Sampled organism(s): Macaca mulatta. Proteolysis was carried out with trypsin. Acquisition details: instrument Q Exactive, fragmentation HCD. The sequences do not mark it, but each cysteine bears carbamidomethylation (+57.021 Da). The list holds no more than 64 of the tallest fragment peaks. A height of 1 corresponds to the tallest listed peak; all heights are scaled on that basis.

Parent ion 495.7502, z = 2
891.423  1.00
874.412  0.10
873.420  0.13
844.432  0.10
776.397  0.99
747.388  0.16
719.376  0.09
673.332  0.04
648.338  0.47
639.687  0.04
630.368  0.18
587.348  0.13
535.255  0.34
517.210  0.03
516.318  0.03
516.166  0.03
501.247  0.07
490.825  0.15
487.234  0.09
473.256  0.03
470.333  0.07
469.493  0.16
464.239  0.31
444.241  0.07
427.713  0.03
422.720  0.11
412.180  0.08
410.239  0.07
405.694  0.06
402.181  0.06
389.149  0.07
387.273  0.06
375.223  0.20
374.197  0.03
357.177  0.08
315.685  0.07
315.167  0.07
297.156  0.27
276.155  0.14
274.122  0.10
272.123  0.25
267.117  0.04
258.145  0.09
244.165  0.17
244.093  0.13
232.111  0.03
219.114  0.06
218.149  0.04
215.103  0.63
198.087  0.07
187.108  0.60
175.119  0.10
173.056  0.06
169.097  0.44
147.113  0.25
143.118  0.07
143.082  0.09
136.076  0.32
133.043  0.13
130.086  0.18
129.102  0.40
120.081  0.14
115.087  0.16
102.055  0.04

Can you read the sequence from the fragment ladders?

The 2+ precursor ion, m/z 495.7502, has neutral mass 989.486 Da.

The y ladder begins at 19.018 (water plus a proton) and is read from the C-terminus:
y1 147.113: +128.095 = K
y2 276.155: +129.042 = E
y3 375.223: +99.068 = V
y4 535.255: +160.032 = C(+57.02)
y5 648.338: +113.083 = L/I
y6 719.376: +71.038 = A
y7 776.397: +57.021 = G
y8 891.423: +115.026 = D
MH+ - last y ion: 99.07 = V

In the b series, reading runs from the N-terminus and begins at a proton (1.007):
b2 215.103: +214.096 = possibly D + V (order not shown)
b3 272.123: +57.020 = G

So the match is VDGALCVEK, and its mass works out to 989.485 Da. Note that the steps do not separate L from I.

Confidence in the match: near certain, 99%
Peak assignments: 102.06 E immonium; 129.10 y1-H2O; 130.09 y1-NH3; 133.04 C(cam) immonium; 147.11 y1; 173.06 internal DG; 187.11 a2; 215.10 b2; 244.09 internal DGA; 258.15 y2-H2O; 272.12 b3; 274.12 internal LC; 276.16 y2; 357.18 internal DGAL; 375.22 y3; 389.15 internal CVE; 402.18 internal GALC; 487.23 parent-NH3^2+; 535.26 y4; 648.34 y5; 719.38 y6; 776.40 y7; 873.42 y8-H2O; 891.42 y8